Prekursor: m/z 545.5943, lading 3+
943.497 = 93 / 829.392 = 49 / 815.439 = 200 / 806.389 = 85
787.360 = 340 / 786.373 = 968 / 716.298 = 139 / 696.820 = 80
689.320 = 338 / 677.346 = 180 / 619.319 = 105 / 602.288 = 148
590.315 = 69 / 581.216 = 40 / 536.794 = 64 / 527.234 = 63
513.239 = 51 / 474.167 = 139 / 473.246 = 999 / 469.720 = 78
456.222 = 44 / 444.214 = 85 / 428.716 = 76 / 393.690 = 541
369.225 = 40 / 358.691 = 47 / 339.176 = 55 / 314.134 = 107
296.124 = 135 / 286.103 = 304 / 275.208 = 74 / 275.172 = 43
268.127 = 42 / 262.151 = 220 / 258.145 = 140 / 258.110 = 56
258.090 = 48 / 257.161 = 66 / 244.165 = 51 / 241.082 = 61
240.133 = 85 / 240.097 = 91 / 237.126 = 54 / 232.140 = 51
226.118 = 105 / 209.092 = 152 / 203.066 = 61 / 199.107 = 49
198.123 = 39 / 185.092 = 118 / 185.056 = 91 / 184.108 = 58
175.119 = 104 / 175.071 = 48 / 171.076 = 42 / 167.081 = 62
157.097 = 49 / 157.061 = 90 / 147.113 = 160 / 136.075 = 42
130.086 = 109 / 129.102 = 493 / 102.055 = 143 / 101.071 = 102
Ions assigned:
y1	147.113
y2	275.208
y5	590.315
y6	677.346
y6++	339.176
y7	806.389
y12++	696.820
b6	716.298
b7	829.392
y1-H2O	129.102
y1-NH3	130.086
y4-H2O++	258.145
b2-NH3	226.118
imm(E)	102.055
Leading candidate: NKPC[+57.0215]TDLESGEEKK, 0.90
Modified residues: carbamidomethylation on C4 | Monoisotopic mass: 1633.7618 Da | Precursor error: -0.4 ppm | Cleavages seen: 7 of 13 | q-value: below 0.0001 | From protein: N-acetylneuraminate (7)9-O-acetyltransferase (CASD1, Q96PB1) | Measured neutral mass: 1633.761 Da | Residues the ladder does not order: N1-K2, P3-D6, G10-E12

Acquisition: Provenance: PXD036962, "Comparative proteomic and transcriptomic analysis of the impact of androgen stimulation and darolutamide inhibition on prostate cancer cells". The sample was sourced from Homo sapiens. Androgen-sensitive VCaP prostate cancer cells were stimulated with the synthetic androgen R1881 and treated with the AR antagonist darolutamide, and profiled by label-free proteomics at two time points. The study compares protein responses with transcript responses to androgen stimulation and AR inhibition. The sample: strain: VCaP; material: prostate cancer cell line. Proteins were proteolysed with trypsin. Acquisition details: instrument Q Exactive Plus, fragmentation HCD.